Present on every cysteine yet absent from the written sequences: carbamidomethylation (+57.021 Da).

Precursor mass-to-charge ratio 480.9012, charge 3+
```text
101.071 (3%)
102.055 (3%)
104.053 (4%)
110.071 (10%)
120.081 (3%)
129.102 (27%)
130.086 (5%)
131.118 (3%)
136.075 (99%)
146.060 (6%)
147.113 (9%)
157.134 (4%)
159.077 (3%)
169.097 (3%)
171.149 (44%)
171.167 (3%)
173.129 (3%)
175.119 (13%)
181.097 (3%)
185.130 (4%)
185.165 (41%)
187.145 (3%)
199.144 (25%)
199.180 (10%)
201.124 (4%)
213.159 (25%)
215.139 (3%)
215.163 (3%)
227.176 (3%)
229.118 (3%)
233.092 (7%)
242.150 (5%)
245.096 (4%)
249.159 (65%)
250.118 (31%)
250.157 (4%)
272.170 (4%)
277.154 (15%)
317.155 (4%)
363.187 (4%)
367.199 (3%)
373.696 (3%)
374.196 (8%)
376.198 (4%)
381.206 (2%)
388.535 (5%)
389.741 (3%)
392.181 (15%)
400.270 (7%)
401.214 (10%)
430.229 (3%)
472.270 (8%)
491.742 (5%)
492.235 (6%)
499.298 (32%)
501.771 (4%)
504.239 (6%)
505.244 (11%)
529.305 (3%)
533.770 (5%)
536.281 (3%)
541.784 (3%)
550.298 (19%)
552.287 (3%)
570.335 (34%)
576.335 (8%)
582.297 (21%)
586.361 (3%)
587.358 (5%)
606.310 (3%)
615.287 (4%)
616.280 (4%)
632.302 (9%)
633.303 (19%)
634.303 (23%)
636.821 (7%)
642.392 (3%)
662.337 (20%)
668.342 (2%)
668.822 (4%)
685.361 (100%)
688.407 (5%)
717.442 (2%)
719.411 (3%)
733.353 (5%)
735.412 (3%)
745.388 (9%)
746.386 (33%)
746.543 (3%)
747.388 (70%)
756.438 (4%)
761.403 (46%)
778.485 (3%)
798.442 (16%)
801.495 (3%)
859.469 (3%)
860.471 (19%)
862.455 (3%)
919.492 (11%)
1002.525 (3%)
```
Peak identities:
136.075,imm. Y
250.118,a2
582.297,y9²⁺
550.298,y9-CH4SO²⁺
175.119,y1
919.492,y7
401.214,y3
388.535,y9³⁺
533.770,y8²⁺
104.053,imm. M
756.438,y6
501.771,y8-CH4SO²⁺
529.305,y4
102.055,imm. E
642.392,y5
Hits:
* NYPM(+15.99)YNLKPER, 99%
Chemical formula: C64H97N17O19S | Bond coverage: 8 of 10 | Observed mass: 1439.682 Da | Order taken from the database: N1-Y2, P9-E10
Further peaks fit a co-eluting peptide: YLDAPVQR (2+, m/z 481.26): b2 277.154, b3 392.181, y4 499.298, y5 570.335, y6 685.361, y7 798.442

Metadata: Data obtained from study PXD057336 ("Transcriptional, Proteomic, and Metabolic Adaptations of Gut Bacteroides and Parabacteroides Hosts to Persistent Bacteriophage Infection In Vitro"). Digested with trypsin. Acquisition details: instrument Orbitrap Exploris 480, fragmentation HCD.